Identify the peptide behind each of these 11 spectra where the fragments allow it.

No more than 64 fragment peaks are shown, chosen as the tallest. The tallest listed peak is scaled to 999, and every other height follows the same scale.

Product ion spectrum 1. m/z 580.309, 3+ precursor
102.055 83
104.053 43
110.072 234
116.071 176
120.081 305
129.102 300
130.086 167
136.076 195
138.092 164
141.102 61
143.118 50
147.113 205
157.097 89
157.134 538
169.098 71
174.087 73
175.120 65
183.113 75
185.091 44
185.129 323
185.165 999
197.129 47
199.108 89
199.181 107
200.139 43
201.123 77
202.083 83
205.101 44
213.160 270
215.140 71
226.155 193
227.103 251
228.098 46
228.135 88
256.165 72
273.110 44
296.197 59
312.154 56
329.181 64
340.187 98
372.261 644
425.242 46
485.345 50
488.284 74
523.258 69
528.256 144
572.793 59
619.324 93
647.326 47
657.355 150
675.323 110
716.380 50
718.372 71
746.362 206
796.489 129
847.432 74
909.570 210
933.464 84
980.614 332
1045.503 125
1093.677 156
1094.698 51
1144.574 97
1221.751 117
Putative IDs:
1) ALAPEIVGE(me)EHYAVAR, 0.20
2) ALAPEIVGEE(me)HYAVAR, 0.20
The fragments leave the site open.
Annotated peaks under the best match: {"a2": 157.134, "b2": 185.129, "imm. H": 110.072, "imm. Y": 136.076, "y9": 1045.503, "y10": 1144.574, "imm. E": 102.055, "b3": 256.165, "y9++": 523.258, "y1": 175.120, "y10++": 572.793, "y6": 716.380}

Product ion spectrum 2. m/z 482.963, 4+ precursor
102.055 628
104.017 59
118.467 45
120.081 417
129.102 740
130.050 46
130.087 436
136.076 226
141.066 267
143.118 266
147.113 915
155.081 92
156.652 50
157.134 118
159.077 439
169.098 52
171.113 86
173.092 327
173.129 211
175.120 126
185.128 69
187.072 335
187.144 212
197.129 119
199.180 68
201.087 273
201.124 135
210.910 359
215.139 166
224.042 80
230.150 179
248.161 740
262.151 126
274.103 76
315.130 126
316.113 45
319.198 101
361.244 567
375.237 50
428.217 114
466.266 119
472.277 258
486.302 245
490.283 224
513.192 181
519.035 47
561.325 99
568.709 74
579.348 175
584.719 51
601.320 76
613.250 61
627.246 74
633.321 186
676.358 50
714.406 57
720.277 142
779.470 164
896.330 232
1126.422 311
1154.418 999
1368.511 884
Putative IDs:
1) AENLEVSDEEVDAELTK with a calcium ion in place of two protons (+37.947 Da); the site is not settled, 0.90
Annotated peaks: {"b10": 1154.418, "y1": 147.113, "b12": 1368.511, "y1-H2O": 129.102, "y2": 248.161, "imm. E": 102.055, "y3": 361.244, "internal-DA-CO": 159.077, "y1-NH3": 130.087, "internal-DA": 187.072, "a2": 173.092, "a10": 1126.422, "b2": 201.087, "y4-H2O": 472.277, "b8": 896.330, "y4": 490.283, "internal-LT-CO": 187.144, "y2-H2O": 230.150, "internal-LT": 215.139, "b3": 315.130, "internal-LT-H2O": 197.129, "b4": 428.217, "y5": 561.325, "y6": 676.358, "internal-DAE": 316.113}

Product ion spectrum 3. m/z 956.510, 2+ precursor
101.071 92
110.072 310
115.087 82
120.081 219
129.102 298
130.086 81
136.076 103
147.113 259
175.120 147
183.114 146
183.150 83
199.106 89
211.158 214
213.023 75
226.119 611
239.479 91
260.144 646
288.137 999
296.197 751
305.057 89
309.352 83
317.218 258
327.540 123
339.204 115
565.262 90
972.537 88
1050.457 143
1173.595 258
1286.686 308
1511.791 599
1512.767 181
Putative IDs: no reliable match

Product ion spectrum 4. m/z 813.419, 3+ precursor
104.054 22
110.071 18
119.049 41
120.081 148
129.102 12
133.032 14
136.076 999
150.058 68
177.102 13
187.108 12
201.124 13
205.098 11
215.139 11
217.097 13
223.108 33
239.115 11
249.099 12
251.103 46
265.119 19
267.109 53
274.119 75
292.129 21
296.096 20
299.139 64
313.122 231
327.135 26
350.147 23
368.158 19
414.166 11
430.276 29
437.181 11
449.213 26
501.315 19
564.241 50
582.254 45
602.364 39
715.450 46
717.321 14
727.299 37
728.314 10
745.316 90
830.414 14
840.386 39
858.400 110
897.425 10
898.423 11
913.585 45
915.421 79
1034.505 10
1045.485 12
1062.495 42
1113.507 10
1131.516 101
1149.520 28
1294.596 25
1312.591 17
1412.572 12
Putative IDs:
1) ITGTSNYEDTAGSDIVVITAGIAR(me), 0.35
Annotated peaks: {"imm. Y": 136.076, "y7": 715.450, "y9": 913.585, "y6": 602.364, "y4": 430.276, "y5": 501.315, "b14": 1412.572, "b2": 215.139}

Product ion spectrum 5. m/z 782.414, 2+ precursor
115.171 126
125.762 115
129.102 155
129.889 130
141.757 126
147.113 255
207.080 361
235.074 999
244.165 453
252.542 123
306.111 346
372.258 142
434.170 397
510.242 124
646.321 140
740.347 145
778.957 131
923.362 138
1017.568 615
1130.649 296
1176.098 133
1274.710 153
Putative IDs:
1) M(diox)AAQIGAQFLEKPK, 0.90
Annotated peaks: {"b2": 235.074, "y9": 1017.568, "y2": 244.165, "b4": 434.170, "a2": 207.080, "b3": 306.111, "y10": 1130.649, "y1": 147.113, "y1-H2O": 129.102, "y3": 372.258}

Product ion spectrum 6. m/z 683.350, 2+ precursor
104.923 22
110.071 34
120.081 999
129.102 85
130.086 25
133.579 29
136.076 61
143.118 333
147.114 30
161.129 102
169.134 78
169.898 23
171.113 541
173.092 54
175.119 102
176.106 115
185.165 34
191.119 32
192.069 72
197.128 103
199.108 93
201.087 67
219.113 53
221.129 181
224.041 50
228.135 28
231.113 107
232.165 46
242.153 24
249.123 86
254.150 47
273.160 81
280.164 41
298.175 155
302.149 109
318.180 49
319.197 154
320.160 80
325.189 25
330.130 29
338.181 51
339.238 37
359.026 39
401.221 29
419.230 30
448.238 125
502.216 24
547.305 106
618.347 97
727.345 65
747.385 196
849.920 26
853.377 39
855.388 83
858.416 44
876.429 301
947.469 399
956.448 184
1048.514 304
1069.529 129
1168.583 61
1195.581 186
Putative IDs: unassigned

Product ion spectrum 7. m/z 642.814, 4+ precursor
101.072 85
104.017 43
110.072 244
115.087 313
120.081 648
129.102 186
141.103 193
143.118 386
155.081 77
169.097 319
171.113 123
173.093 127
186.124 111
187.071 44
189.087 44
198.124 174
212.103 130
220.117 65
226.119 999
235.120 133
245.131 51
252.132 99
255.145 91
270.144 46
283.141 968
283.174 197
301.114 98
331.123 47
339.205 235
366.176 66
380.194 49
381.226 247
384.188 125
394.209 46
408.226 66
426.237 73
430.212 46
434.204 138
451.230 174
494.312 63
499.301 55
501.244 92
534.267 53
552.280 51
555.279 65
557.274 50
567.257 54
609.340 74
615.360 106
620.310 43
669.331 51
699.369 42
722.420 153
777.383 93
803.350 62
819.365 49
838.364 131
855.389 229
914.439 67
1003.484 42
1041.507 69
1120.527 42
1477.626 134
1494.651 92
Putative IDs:
1) RGMMTTVHSYTN(-nh3)DQQILDLPHK, 0.20
2) RGMMTTVHSYTNDQ(-nh3)QILDLPHK, 0.15
The fragments leave the site open.
Annotated peaks under the best match: {"y3": 381.226, "imm. H": 110.072, "y1-H2O": 129.102, "y6": 722.420, "b13": 1477.626, "b3++": 173.093, "b7": 777.383, "b9++": 501.244, "imm. Q": 101.072, "y5": 609.340, "b8": 914.439, "y4": 494.312, "b14++": 803.350, "y14+++": 552.280, "b7-H2O++": 380.194}

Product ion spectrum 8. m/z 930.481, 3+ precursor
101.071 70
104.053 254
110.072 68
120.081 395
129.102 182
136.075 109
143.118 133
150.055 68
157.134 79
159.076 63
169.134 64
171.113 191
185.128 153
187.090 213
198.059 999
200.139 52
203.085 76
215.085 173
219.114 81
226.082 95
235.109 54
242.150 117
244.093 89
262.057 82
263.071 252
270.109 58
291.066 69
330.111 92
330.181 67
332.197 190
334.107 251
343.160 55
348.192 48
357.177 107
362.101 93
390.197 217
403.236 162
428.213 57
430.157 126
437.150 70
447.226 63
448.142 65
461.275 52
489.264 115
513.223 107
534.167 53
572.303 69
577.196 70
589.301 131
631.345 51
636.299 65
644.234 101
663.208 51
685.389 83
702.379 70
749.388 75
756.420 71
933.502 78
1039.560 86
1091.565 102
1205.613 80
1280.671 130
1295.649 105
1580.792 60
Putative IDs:
1) ALFALDAPVSGGDIGAQNGTLAIM(ox)VGGEK as its M+1 isotope, 0.90
Annotated peaks: {"imm. F": 120.081, "imm. M": 104.053, "y4": 390.197, "y4-NH3++": 187.090, "b3": 332.197, "y1-H2O": 129.102, "b4": 403.236, "b2": 185.128, "internal-IGA": 242.150, "y5": 489.264, "internal-DIGA": 357.177, "y11": 1091.565, "internal-GGE-H2O": 226.082, "internal-GGE": 244.093, "y7-CH4SO": 685.389, "y12": 1205.613, "a2": 157.134, "y9": 933.502, "y7": 749.388, "y8-CH4SO": 756.420, "imm. Q": 101.071, "b7": 702.379, "y6-CH4SO": 572.303, "y6": 636.299, "internal-GGDI": 343.160, "b6": 631.345}

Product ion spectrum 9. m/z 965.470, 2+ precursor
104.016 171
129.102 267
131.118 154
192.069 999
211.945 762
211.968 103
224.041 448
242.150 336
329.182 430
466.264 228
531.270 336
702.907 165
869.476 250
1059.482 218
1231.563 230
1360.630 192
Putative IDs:
1) LQSLQETAEAANE(me)PMQR, 0.20
2) LQSLQETAE(me)AANEPMQR, 0.20
The fragments leave the site open.
Annotated peaks under the best match: {"b3": 329.182, "y4": 531.270, "b2": 242.150, "y11": 1231.563, "y9": 1059.482, "y12": 1360.630}

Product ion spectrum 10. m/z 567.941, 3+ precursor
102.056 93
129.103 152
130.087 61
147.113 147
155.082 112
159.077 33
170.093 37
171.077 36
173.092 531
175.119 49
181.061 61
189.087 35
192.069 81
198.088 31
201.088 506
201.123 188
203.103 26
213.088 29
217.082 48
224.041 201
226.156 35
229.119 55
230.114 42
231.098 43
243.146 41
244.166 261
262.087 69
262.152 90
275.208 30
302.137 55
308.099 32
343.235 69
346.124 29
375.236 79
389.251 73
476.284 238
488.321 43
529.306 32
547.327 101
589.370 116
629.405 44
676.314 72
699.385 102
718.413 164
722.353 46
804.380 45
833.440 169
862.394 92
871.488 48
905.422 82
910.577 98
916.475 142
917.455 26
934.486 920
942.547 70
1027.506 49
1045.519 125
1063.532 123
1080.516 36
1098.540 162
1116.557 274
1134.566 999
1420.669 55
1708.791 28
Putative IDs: unidentified

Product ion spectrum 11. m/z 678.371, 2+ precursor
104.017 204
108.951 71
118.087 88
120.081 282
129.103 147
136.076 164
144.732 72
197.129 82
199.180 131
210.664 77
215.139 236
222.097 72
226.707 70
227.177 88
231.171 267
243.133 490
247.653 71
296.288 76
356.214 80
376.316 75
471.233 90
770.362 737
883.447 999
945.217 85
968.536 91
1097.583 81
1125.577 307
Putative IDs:
1) R(me)GDGAPMAIIELV, 0.20
2) RGD(me)GAPMAIIELV, 0.15
The fragments leave the site open.
Annotated peaks under the best match: {"b9": 883.447, "b8": 770.362, "internal-IE": 243.133, "b11": 1125.577, "y2": 231.171, "internal-IE-CO": 215.139, "internal-II-CO": 199.180, "b5": 471.233, "internal-II": 227.177, "y1": 118.087, "a11": 1097.583}

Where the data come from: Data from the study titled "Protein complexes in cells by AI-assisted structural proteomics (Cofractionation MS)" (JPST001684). Origin (species): Bacillus subtilis subsp. subtilis str. 168. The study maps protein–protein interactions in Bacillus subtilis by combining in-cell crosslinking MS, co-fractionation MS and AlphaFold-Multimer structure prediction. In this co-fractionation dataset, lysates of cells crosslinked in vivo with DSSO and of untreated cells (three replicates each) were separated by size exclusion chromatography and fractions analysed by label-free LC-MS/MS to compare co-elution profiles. Digest: trypsin. Spectra from Q Exactive.